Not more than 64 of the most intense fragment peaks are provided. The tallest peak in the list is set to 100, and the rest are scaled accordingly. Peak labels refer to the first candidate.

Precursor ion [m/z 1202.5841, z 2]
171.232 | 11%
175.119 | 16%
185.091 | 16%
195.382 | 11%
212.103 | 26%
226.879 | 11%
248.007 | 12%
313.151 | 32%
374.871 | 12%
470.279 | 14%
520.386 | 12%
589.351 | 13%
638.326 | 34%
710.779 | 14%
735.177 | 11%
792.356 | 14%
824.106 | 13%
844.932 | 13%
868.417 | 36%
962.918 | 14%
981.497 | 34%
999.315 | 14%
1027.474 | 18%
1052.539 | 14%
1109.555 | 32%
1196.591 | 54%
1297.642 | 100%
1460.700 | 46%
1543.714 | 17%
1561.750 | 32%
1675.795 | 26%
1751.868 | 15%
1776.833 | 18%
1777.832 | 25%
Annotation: 1297.642 y12 | 1196.591 y11 | 1460.700 y13 | 868.417 y7 | 638.326 y5 | 981.497 y8 | 1109.555 y10 | 313.151 int. PNT | 1561.750 y14 | 1675.795 y15 | 212.103 int. PN | 1777.832 y16 isotope | 1776.833 y16 | 185.091 b2-H2O | 175.119 y1 | 1052.539 y9
Rank 1: TTIPNTTNTYTSGALTETSQFR
Chance of being right: 0.99
Modified residues: none
Precursor error: -0.7 ppm
Share of listed intensity explained: 69%
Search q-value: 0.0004
Taxon: Flavobacterium johnsoniae
Neutral mass: 2403.154 Da
Peptide ends: one end was not made by the enzyme
Order not shown by the fragments: T1-T6, T16-E17, T18-F21

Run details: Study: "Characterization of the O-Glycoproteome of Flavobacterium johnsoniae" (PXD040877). The specimen is from Flavobacterium johnsoniae UW101. The sample: strain: UW101; extract: SDS-PAGE gel bands, trypsin digest. Enzymatic digestion was performed using trypsin. Instrument: Orbitrap Fusion Lumos.